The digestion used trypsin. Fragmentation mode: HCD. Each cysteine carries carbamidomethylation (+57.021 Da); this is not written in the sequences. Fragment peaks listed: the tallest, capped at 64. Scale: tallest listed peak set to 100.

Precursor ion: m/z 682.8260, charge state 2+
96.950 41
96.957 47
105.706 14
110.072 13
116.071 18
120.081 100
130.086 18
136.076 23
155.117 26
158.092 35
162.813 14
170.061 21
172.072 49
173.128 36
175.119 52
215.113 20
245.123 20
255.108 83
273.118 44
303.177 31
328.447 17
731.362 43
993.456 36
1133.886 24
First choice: GNTVFDGELEAGR - secure
Calculated monoisotopic mass: 1363.6368 Da
Bond coverage: 6 of 12
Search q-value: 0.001
Cleavage: one end was not made by the enzyme
Ions assigned: imm(F) at 120.081 | y1-NH3+ at 158.092 | b2+ at 172.072 | y1+ at 175.119 | y2-NH3+ at 215.113 | a3+ at 245.123 | b3-H2O+ at 255.108 | b3+ at 273.118 | y3+ at 303.177 | y7+ at 731.362 | y9+ at 993.456